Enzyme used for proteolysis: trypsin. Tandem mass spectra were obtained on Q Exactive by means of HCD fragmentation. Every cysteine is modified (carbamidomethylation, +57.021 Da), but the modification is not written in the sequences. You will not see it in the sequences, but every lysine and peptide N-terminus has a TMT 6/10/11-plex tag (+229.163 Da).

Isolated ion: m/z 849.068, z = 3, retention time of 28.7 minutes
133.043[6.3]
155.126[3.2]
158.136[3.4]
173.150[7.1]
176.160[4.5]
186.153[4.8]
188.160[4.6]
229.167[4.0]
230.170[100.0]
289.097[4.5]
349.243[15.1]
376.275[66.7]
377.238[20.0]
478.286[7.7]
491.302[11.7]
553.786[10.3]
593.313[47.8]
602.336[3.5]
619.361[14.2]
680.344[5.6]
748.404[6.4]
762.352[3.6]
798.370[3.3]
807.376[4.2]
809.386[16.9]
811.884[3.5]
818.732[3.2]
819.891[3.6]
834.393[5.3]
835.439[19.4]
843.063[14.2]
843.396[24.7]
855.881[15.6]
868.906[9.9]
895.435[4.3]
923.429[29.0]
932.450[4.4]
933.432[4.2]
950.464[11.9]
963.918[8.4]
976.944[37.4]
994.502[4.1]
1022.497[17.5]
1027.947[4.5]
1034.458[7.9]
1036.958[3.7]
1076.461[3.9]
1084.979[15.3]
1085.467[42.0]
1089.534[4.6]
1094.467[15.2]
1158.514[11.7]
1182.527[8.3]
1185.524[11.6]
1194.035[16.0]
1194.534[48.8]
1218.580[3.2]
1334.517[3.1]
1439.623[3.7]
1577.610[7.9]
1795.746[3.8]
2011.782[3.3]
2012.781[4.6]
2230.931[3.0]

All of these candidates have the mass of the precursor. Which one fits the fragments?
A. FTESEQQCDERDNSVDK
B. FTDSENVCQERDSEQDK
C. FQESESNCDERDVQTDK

B - FTDSENVCQERDSEQDK.

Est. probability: 0.99
Fragment assignments: 230.17 intact tag, 376.28 y1, 593.31 b3, 1085.47 b16(2+), 976.94 y14(2+), 923.43 b6, 843.40 parent-NH3(3+), 377.24 b1, 835.44 y5, 1022.50 b7, 809.39 b5, 855.88 b12(2+), 1084.98 y16(2+), 349.24 a1, 619.36 y3, 843.06 parent-H2O(3+), 950.46 y6, 491.30 y2, 553.79 y7(2+), 868.91 y12(2+), 963.92 b14(2+), 1182.53 b8, 1034.46 y15(2+), 478.29 b2, 748.40 y4, 133.04 immonium C(cam), 680.34 b4, 1089.53 y7-NH3, 1027.95 b15(2+), 289.10 int(CQ), 932.45 y6-H2O, 895.44 a6, 933.43 y13(2+), 994.50 a7, 1076.46 b16-H2O(2+), 1439.62 b10, 762.35 y10(2+), 811.88 y11(2+), 602.34 y3-NH3, 798.37 b11(2+), 1218.58 y8-NH3